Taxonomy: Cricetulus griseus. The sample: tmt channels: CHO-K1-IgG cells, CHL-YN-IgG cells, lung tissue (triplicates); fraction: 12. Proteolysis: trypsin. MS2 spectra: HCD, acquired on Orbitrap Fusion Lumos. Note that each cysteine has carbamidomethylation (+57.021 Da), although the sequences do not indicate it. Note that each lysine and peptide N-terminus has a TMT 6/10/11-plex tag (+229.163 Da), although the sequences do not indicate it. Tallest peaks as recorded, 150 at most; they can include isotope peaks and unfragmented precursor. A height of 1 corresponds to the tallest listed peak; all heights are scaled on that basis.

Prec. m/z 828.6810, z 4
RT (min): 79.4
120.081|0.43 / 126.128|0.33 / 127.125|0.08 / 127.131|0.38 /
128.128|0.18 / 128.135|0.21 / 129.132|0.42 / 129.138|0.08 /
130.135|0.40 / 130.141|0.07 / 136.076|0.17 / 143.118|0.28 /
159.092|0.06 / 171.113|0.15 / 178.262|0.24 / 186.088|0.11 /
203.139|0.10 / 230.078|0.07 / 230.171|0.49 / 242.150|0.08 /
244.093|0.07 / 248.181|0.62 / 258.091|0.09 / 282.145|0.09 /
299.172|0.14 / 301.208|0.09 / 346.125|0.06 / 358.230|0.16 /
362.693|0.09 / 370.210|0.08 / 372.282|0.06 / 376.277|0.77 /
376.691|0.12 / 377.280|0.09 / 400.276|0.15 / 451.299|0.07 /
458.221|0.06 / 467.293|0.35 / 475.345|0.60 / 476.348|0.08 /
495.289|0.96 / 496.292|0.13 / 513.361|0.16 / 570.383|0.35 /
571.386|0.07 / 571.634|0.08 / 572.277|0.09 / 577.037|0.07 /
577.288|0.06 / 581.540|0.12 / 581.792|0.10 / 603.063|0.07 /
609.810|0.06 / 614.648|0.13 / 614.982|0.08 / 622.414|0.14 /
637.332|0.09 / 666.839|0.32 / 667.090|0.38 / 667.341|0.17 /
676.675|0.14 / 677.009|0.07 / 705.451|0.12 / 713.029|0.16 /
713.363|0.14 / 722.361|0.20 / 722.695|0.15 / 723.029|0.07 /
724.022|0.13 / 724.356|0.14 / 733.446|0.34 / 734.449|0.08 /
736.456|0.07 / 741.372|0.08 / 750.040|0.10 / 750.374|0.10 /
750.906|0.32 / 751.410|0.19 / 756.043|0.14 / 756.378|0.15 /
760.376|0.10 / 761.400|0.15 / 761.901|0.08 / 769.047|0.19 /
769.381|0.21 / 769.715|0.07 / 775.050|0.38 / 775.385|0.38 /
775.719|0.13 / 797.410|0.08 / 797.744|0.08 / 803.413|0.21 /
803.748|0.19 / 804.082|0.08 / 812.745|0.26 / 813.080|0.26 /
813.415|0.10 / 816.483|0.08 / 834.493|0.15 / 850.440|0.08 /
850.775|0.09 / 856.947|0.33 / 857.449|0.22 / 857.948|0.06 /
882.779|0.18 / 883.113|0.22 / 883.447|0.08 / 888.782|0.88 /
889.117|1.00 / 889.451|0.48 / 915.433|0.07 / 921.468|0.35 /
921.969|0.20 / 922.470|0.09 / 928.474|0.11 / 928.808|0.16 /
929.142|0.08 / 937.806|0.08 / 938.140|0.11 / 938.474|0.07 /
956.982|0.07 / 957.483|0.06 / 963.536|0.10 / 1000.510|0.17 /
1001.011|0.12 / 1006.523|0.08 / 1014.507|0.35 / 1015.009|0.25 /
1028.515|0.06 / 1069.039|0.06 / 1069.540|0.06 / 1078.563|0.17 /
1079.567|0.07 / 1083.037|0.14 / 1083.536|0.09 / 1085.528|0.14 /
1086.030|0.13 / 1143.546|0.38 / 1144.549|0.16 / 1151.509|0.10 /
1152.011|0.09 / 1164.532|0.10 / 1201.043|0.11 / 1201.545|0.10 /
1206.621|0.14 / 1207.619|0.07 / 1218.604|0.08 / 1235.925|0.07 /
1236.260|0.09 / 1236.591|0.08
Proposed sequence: AGHPCYLDKPDEWHTGLLDFLQGLA
Est. probability: 0.99
Alternatives: none in contention
Modified residues: only the fixed ones
Calculated monoisotopic mass: 3310.6851 Da
Explained intensity: 57%
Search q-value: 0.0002
Precursor neutral mass: 3310.695 Da
Order not fixed by the main ion series: P4-C5, P10-D11, L21-G23, L24-A25
Assignments: 203.139: y2; 301.208: b1; 358.230: b2; 495.289: b3; 376.691: b5^2+; 915.433: b6; 458.221: b6^2+; 1028.515: b7; 1143.546: b8; 572.277: b8^2+; 750.906: b9^2+; 856.947: b11^2+; 571.634: b11^3+; 921.468: b12^2+; 614.648: b12^3+; 1014.507: b13^2+; 676.675: b13^3+; 1083.037: b14^2+; 722.361: b14^3+; 756.043: b15^3+; 775.050: b16^3+; 1218.604: b17^2+; 812.745: b17^3+; 850.440: b18^3+; 888.782: b19^3+; 937.806: b20^3+; 242.150: y3-18; 370.210: y4-18; 467.293: a3; 143.118: internal GL-28; 171.113: internal GL; 186.088: internal QG; 258.091: internal PC; 299.172: internal LQG; 1006.523: internal PCYLDK; 120.081: imm F; 136.076: imm Y; 159.092: imm W; 230.171: whole tag; 126.128: reporter; 127.125: reporter; 127.131: reporter; 128.128: reporter; 128.135: reporter; 129.132: reporter; 129.138: reporter; 130.135: reporter; 130.141: reporter; 496.292: b3 isotope; 614.982: b12^3+ isotope; 677.009: b13^3+ isotope; 722.695: b14^3+ isotope; 723.029: b14^3+ 2nd isotope; 751.410: b9^2+ isotope; 756.378: b15^3+ isotope; 775.385: b16^3+ isotope; 775.719: b16^3+ 2nd isotope; 813.080: b17^3+ isotope; 813.415: b17^3+ 2nd isotope; 850.775: b18^3+ isotope; 857.449: b11^2+ isotope; 857.948: b11^2+ 2nd isotope; 889.117: b19^3+ isotope; 889.451: b19^3+ 2nd isotope; 921.969: b12^2+ isotope; 922.470: b12^2+ 2nd isotope; 938.140: b20^3+ isotope; 938.474: b20^3+ 2nd isotope; 1015.009: b13^2+ isotope; 1083.536: b14^2+ isotope; 1144.549: b8 isotope